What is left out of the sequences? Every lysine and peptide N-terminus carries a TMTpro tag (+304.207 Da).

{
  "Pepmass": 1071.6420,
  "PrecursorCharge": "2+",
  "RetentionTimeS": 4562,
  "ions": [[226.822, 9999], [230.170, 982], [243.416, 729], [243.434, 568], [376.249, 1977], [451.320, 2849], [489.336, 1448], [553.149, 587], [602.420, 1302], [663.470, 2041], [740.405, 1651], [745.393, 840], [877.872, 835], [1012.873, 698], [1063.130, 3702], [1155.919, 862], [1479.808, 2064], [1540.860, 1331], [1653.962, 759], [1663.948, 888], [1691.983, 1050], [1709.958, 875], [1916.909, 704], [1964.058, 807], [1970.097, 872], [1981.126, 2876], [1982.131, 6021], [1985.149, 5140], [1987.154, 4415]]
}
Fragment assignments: 1063.130 (p-NH3^2), 451.320 (y1), 1479.808 (b10), 663.470 (y3), 376.249 (b1), 740.405 (b10^2), 489.336 (b2), 1540.860 (y10), 602.420 (b3), 1653.962 (y11)
Sequence: ALLYSINREDLVK, 90%
Mods: only the fixed ones; Formula: C85[13C]14H166N20[15N]4O27; Theoretical neutral mass: 2141.2705 Da; Error: -0.5 ppm; Protein: ABC transporter, substrate binding protein (appA, Q6ML31); Taxon: Bdellovibrio bacteriovorus; Measured neutral mass: 2141.269 Da

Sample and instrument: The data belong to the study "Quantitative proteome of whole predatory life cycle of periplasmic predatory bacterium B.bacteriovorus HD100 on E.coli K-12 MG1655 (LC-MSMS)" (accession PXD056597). Sample from Bdellovibrio bacteriovorus HD100. Recorded for this sample: strain: HD100 and K-12 MG1655; material: cell pellet; genotype: wild type; medium: Ca/HEPES buffer. Cleaved with trypsin. The instrument used was Orbitrap Fusion Lumos.